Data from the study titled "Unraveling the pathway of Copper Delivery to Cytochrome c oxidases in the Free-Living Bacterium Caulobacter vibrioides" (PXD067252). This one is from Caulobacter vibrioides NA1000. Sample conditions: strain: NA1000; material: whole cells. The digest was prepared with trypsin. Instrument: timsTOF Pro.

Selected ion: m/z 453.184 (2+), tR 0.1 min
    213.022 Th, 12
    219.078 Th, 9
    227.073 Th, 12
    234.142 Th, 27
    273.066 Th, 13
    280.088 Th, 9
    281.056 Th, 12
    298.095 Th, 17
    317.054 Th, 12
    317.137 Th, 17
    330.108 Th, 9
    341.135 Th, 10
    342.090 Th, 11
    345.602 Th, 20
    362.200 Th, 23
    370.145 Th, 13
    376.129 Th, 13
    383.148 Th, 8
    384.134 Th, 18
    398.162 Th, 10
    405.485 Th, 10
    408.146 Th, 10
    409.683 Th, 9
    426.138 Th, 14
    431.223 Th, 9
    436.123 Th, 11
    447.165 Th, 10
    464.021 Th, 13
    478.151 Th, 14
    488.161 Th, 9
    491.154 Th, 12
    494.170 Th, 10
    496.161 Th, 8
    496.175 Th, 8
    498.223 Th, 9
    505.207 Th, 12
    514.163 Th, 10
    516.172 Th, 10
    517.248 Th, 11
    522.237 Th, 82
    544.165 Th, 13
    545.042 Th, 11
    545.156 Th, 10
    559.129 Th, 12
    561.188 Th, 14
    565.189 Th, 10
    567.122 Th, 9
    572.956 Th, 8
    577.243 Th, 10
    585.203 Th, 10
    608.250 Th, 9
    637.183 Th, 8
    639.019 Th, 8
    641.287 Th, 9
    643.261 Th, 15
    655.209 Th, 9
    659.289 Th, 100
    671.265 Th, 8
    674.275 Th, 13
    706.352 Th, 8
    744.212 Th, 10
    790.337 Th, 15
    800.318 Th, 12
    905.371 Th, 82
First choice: DMHC(+57.02)QSK
ID confidence: almost certain
Formula: C34H56N12O13S2
Theoretical neutral mass: 904.3531 Da
Backbone bonds with an ion: 5 of 6
Source protein: tRNA pseudouridine synthase A (truA, B8GYF0)
Residues: 159-165
Taxon: Caulobacter vibrioides
Fragment assignments: 659.289: y5; 522.237: y4; 234.142: y2; 362.200: y3; 384.134: b3; 790.337: y6; 376.129: int C(+57.02)QS; 544.165: b4; 505.207: y4-NH3; 516.172: a4; 219.078: a2; 641.287: y5-H2O; 655.209: b5-NH3